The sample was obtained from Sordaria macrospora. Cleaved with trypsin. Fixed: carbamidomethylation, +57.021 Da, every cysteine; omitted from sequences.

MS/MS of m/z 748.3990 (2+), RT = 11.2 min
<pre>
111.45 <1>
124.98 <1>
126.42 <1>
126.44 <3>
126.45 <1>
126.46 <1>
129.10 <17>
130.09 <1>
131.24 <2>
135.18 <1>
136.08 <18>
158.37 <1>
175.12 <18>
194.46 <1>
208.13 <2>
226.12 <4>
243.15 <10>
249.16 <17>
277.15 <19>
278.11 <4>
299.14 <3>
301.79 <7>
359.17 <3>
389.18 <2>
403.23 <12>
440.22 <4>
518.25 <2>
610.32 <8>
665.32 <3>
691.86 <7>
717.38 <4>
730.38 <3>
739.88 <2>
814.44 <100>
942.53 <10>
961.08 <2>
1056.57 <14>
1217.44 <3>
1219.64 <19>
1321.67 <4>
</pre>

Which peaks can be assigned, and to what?
* 175.12 = y1
* 403.23 = y3
* 717.38 = y6
* 814.44 = y7
* 942.53 = y8
* 1056.57 = y9
* 1219.64 = y10
* 610.32 = y10++
* 691.86 = y11++
* 277.15 = b2
* 440.22 = b3
* 1321.67 = b11
* 665.32 = b5-NH3
* 249.16 = a2
* 739.88 = precursor-NH3++
* 243.15 = internal NK
* 278.11 = internal YN
* 136.08 = imm Y

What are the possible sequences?
1. IYYNKPAKDLDR: high, 99%

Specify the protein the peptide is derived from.
Sulfite reductase [NADPH] subunit beta (SMACR_07163, A0A8S8ZTY8), residues 902 to 913.